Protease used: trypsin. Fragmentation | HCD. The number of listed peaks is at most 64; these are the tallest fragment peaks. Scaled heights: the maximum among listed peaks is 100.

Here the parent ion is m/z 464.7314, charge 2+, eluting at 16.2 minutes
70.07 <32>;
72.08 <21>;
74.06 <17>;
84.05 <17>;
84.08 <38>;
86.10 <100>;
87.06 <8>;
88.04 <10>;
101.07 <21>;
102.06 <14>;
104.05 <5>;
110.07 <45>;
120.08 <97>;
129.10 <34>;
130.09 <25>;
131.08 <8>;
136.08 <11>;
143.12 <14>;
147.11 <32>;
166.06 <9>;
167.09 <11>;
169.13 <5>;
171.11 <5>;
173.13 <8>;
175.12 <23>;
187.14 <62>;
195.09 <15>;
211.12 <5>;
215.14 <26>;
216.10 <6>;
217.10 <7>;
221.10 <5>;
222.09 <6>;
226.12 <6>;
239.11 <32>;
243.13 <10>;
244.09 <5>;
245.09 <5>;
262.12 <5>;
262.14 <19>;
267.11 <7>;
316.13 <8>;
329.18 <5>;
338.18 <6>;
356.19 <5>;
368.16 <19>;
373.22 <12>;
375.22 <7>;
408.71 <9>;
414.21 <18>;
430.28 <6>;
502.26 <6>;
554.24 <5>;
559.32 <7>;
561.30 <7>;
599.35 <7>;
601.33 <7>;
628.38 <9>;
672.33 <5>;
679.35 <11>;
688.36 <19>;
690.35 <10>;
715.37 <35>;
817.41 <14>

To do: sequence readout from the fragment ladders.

Precursor record: m/z 464.7314 | charge 2+ | neutral mass 927.448 Da.

The y ions, taken from the C-terminus, build up from water plus a proton (19.018):
y1 147.11: +128.09 = K
y2 262.14: +115.03 = D
y3 375.22: +113.08 = L/I
y4 561.30: +186.08 = W
y5 690.35: +129.05 = E
From the final y ion to the full peptide (MH+): 238.11 = a gap (could be H + T, in either order)

b fragments, read from the N-terminus, starting with one proton (1.007):
b2 239.11: +238.10 = a gap (could be H + T, in either order)
b3 368.16: +129.05 = E
b4 554.24: +186.08 = W
Interval from the last b ion to the full peptide (MH+ less H2O): 356.20 = a gap, left open

Result: [238.10 Da]EWLDK, incomplete where a mass is shown. I and L are not distinguished.

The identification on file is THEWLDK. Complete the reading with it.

238.10 Da is TH, whose residues add up to 238.107.
Calculated mass 927.445 Da; observed 927.448 Da.

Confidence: 0.99
What each peak is:
- a1, 74.06
- immonium E-18, 84.05
- immonium K-17, 84.08
- immonium L/I, 86.10
- immonium D, 88.04
- immonium E, 102.06
- immonium H, 110.07
- y1-18, 129.10
- y1-17, 130.09
- y1, 147.11
- a2, 211.12
- b2-18, 221.10
- b2, 239.11
- y2, 262.14
- b3, 368.16
- y3, 375.22
- y6^2, 414.21
- b4, 554.24
- y4, 561.30
- y5-18, 672.33
- y5, 690.35